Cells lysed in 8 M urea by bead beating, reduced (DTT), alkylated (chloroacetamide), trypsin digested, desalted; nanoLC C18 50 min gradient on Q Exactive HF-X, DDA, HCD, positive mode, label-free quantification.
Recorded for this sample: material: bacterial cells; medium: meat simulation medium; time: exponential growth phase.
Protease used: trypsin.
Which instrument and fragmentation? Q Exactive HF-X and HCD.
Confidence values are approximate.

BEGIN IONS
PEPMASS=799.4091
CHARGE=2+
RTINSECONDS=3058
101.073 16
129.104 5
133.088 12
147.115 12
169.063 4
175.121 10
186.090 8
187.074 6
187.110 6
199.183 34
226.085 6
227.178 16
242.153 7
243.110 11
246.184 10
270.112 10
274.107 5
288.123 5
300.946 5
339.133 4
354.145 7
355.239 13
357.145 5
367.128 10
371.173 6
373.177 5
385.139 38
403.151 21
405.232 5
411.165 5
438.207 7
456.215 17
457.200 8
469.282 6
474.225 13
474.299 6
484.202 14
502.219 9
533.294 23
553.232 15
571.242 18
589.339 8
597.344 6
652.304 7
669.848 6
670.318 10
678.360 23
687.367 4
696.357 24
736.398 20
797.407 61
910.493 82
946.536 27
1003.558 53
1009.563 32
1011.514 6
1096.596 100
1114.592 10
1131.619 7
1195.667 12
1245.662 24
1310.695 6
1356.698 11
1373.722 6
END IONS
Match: EGTDVSVITYGAMVR (confident)
Modified residues: none
Molecular formula: C68H112N18O24S
Mass error: +13.7 ppm
Intensity explained: 51%
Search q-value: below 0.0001
Protein: Alpha-ketoacid dehydrogenase subunit beta (CKN69_11245, A0A2R8A1G3)
Location: 201-215
Protein's organism: Carnobacterium divergens
Marked peaks: 175.121 -> y1+, 405.232 -> y3+, 533.294 -> y5+, 696.357 -> y6+, 797.407 -> y7+, 910.493 -> y8+, 1009.563 -> y9+, 1096.596 -> y10+, 1195.667 -> y11+, 1310.695 -> y12+, 187.074 -> b2+, 288.123 -> b3+, 403.151 -> b4+, 502.219 -> b5+, 169.063 -> b2-H2O+, 270.112 -> b3-H2O+, 385.139 -> b4-H2O+, 571.242 -> b6-H2O+, 670.318 -> b7-H2O+, 474.225 -> a5+, 187.110 -> internal VS, 274.107 -> internal GTD, 373.177 -> internal GTDV